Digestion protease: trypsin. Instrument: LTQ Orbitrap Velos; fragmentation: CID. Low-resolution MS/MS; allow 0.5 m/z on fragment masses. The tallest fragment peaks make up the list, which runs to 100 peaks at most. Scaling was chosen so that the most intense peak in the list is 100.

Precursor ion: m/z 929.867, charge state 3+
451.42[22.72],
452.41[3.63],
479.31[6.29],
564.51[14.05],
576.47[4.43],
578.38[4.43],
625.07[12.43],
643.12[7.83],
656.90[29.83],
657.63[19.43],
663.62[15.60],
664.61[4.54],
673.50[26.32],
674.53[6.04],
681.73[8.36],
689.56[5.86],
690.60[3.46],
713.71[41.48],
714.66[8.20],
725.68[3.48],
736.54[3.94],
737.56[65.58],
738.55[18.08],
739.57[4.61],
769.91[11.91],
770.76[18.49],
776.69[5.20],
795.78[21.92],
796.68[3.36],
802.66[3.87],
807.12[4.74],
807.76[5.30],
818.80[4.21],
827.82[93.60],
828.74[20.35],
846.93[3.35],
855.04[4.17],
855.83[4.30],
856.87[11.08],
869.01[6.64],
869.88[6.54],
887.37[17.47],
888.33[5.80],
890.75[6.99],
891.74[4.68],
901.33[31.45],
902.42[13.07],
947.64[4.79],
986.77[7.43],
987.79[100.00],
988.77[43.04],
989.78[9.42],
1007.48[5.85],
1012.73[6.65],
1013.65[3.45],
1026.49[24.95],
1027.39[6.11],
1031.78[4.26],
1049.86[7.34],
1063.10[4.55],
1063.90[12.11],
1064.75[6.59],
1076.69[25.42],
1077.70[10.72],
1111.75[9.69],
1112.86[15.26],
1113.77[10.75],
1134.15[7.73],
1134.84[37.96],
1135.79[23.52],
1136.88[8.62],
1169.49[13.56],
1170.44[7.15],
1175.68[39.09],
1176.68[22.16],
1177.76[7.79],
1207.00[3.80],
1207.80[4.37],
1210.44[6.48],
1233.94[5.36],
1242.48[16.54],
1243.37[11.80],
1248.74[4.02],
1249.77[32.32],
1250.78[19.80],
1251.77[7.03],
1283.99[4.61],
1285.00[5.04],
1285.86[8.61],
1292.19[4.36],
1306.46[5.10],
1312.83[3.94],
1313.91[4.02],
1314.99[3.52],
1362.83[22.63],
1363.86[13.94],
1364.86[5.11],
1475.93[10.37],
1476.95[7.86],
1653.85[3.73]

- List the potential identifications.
  (+304.21)-GM(+15.99)LDPLEVHLLDFPNIVIK(+304.21) - 99%

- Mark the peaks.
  [(451.42, "y1"), (564.51, "y2"), (663.62, "y3"), (776.69, "y4"), (890.75, "y5"), (987.79, "y6"), (1134.84, "y7"), (1249.77, "y8"), (1362.83, "y9"), (1475.93, "y10"), (807.12, "y11²⁺"), (856.87, "y12²⁺"), (1026.49, "y15²⁺"), (737.56, "b4"), (947.64, "b6"), (1076.69, "b7"), (1175.68, "b8"), (1312.83, "b9"), (656.90, "b9²⁺"), (713.71, "b10²⁺"), (769.91, "b11²⁺"), (827.82, "b12²⁺"), (901.33, "b13²⁺"), (1063.10, "b16²⁺"), (1112.86, "b17²⁺"), (1169.49, "b18²⁺"), (452.41, "y1 M+1"), (664.61, "y3 M+1"), (891.74, "y5 M+1"), (988.77, "y6 M+1"), (1077.70, "b7 M+1"), (1135.79, "y7 M+1"), (1176.68, "b8 M+1"), (1250.78, "y8 M+1"), (1313.91, "b9 M+1"), (1363.86, "y9 M+1"), (1476.95, "y10 M+1")]

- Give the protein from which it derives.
  Pre-mRNA-processing-splicing factor 8 (Prpf8, G3V6H2, Rattus norvegicus), residues 1867 to 1885.

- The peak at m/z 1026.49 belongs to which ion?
  The ion y15²⁺ accounts for m/z 1026.49: the last 15 residues (PLEVHLLDFPNIVIK), charge 2+.